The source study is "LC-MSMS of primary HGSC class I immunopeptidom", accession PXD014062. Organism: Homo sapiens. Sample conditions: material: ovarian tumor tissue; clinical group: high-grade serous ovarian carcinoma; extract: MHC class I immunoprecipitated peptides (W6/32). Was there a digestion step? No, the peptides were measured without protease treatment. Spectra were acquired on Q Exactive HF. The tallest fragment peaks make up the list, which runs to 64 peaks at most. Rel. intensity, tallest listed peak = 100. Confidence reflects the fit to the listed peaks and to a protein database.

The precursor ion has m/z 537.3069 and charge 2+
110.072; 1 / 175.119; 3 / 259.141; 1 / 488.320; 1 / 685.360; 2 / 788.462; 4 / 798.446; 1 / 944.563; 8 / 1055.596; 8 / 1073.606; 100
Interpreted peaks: [(175.119, "y1"), (488.320, "y4"), (788.462, "y7"), (944.563, "y8"), (685.360, "b6"), (798.446, "b7"), (259.141, "y2-NH3"), (1073.606, "parent")]
Leading candidate: ERSNVVITR - firm
Mods: none | Monoisotopic mass: 1072.5989 Da | Error: +0.3 ppm | Bonds covered: 6 of 8 | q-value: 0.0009 | Order taken from the database: S3-V5